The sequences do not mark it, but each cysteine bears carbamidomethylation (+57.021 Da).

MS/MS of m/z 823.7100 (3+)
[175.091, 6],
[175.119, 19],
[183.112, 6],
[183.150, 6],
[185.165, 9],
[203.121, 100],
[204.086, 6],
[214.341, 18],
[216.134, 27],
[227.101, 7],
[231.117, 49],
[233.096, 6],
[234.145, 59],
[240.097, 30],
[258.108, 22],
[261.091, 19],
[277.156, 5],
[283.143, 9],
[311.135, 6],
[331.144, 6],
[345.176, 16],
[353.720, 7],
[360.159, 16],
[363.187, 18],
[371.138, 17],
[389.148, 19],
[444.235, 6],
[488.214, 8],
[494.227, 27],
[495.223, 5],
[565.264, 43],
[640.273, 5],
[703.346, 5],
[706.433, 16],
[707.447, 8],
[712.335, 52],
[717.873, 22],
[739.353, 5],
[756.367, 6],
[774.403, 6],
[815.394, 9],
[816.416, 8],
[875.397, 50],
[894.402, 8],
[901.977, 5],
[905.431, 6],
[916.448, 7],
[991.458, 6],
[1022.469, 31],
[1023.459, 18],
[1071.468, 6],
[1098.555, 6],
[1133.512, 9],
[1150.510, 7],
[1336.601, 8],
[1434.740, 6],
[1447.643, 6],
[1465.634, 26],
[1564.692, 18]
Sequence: VMEQMASKVEGEQFYFAMESK
Certainty: 99%
Formula: C108H165N25O35S3; Calculated mass: 2468.1062 Da; Bond coverage: 14 of 20; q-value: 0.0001; Precursor neutral mass: 2468.108 Da; Order taken from the database: V1-M2, M5-K8, G11-E12, S20-K21
Assigned peaks: a2 at 203.12, y2-18 at 216.13, b2 at 231.12, int. ME-28 at 233.10, y2 at 234.15, int. EQ-18 at 240.10, int. EQ at 258.11, int. ME at 261.09, int. QMA at 331.14, y3-18 at 345.18, b3 at 360.16, y3 at 363.19, int. MEQ-18 at 371.14, int. MEQ at 389.15, b4 at 488.21, y4 at 494.23, y5 at 565.26, y6 at 712.34, y7 at 875.40, b8 at 905.43, y17^2 at 991.46, y8 at 1022.47, b10 at 1133.51, y9 at 1150.51, y11 at 1336.60, b13 at 1447.64, y12 at 1465.63, y13 at 1564.69

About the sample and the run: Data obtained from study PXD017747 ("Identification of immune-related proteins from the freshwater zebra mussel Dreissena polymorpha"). The sample was sourced from Dreissena polymorpha. The digest was prepared with trypsin. The mass spectrometer was Q Exactive HF.